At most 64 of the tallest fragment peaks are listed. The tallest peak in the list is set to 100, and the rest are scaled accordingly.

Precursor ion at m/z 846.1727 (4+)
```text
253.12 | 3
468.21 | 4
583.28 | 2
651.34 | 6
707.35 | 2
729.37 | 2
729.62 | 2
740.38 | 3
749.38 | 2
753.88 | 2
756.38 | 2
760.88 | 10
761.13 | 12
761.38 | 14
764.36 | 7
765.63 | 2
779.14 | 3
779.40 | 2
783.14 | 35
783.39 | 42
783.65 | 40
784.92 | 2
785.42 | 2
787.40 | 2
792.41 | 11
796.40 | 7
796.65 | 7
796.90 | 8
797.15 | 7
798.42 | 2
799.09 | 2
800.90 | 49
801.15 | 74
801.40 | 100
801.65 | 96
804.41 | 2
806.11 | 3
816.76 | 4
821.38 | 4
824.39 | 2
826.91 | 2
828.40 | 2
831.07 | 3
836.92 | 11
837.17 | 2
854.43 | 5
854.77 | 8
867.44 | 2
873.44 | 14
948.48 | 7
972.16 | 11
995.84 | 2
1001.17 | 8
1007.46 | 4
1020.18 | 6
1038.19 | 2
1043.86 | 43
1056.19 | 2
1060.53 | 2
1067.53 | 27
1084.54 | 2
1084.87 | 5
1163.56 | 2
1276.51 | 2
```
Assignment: NTASPIYKAGDVM[Oxidation]NIKSGNAAVRWGPQASGAAY [good, 90%]
Modifications: oxidation on M13; Formula: C147H229N43O47S; Neutral mass: 3380.662 Da; Order taken from the database: N1-T2, A3-I15, K16-A21, P26-Q27
Assigned peaks: y2 at 253.12; y5 at 468.21; b21(3+) at 707.35; b22(3+) at 740.38; y8 at 764.36; b23(3+) at 792.41; b15(2+) at 796.40; b15(2+)+i at 796.90; y9 at 821.38; b24(3+) at 854.43; b24(3+)+i at 854.77; b25(3+) at 873.44; b27(3+) at 948.48; b28(3+) at 972.16; b29(3+) at 1001.17; y10 at 1007.46; b30(3+) at 1020.18; b31(3+) at 1043.86; y31(3+) at 1056.19; b21(2+) at 1060.53; b32(3+) at 1067.53; y11 at 1163.56

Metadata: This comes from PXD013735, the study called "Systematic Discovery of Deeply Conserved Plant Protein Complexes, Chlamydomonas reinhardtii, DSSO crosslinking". The sample comes from Chlamydomonas reinhardtii. Experimental condition: run type: fraction series; strain: UTEX 90; material: whole-cell native extract; treatment: DSSO crosslinking (0.5 mM, 1 hour); extract: size exclusion chromatography fraction of native extract; fraction: SEC fraction 14. The peptides result from digestion with chymotrypsin. The spectra come from Orbitrap Fusion Lumos, and fragmentation was by CID.